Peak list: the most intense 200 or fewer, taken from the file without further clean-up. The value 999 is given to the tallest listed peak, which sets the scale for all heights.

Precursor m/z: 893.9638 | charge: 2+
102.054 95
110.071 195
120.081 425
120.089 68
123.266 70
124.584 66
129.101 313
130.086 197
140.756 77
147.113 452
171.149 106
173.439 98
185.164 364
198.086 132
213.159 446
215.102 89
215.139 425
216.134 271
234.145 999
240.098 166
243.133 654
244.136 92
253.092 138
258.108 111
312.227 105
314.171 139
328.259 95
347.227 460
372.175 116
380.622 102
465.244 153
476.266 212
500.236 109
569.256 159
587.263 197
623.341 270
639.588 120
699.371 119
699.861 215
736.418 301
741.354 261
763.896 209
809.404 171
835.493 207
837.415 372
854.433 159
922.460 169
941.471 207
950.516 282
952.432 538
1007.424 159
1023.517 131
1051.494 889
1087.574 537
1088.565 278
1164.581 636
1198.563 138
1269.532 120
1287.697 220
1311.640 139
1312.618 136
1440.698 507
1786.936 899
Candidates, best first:
  IEEQSLHDVLFELSK [80%]
  LEEQSLHDVLFELSK [20%]
These differ only by I and L, which have the same mass.
Neutral mass: 1785.913 Da
Assignments (first sequence):
y2: 234.145
b9: 1051.494
b2: 243.133
b10: 1164.581
b8: 952.432
y9: 1087.574
b12: 1440.698
y3: 347.227
y1: 147.113
VL internal: 213.159
imm. F: 120.081
a2: 215.139
b7: 837.415
VL-CO internal: 185.164
y1-H2O: 129.101
y6: 736.418
y8: 950.516
y2-H2O: 216.134
y5: 623.341
y11: 1287.697
y12-NH3++: 699.861
y4: 476.266
y13-H2O++: 763.896
y7: 835.493
b5: 587.263
y1-NH3: 130.086
imm. H: 110.071
EQ-H2O internal: 240.098
b5-H2O: 569.256
LHDV internal: 465.244
b11: 1311.640
HD internal: 253.092
y12-H2O++: 699.371
b3: 372.175
EQ internal: 258.108
b4: 500.236
imm. E: 102.054
b2 M+1: 244.136
DV internal: 215.102

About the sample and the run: Digestion was done with trypsin. Spectra from Orbitrap Fusion Lumos.